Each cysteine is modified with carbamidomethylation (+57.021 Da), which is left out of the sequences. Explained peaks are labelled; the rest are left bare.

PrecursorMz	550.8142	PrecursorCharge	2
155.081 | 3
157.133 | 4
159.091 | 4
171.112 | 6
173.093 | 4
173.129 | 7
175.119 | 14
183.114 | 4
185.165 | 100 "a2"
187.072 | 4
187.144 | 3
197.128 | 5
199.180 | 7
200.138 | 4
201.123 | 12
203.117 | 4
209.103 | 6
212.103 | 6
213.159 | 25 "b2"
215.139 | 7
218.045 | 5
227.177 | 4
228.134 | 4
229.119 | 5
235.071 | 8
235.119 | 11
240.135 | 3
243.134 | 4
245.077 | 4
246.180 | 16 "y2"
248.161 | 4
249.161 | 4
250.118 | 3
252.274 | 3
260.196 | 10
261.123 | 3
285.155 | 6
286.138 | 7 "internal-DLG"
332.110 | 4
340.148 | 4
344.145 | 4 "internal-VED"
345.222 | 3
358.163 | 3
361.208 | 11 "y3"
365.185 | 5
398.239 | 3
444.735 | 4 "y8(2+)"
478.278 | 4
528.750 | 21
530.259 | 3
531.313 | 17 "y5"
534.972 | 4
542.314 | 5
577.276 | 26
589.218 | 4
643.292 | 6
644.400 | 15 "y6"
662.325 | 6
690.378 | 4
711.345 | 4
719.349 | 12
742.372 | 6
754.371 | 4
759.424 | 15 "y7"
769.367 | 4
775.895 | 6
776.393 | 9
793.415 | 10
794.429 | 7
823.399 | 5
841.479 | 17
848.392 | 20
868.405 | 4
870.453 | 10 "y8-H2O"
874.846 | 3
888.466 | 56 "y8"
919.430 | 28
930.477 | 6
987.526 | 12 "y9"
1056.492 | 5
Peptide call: LVEDLGIDVK - confident
Modified residues: none
Molecular formula: C49H85N11O17
Calculated monoisotopic mass: 1099.6125 Da
Mass error: +1.2 ppm
Bonds covered: 7 of 9
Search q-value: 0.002
Protein's organism: Aquifex aeolicus
Residues whose order the peaks leave open: G6-I7, V9-K10

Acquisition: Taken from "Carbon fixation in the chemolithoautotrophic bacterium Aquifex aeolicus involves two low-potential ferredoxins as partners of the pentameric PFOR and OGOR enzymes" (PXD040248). In terms of species, the sample is from Aquifex aeolicus. Experimental condition: strain: VF5; material: cells; medium: SME mineral medium with thiosulfate under H2/CO2; time: late exponential phase; extract: total protein extract (5% SDS), S-Trap digestion. Enzyme used for proteolysis: trypsin. Recorded with HCD fragmentation (instrument: Q Exactive).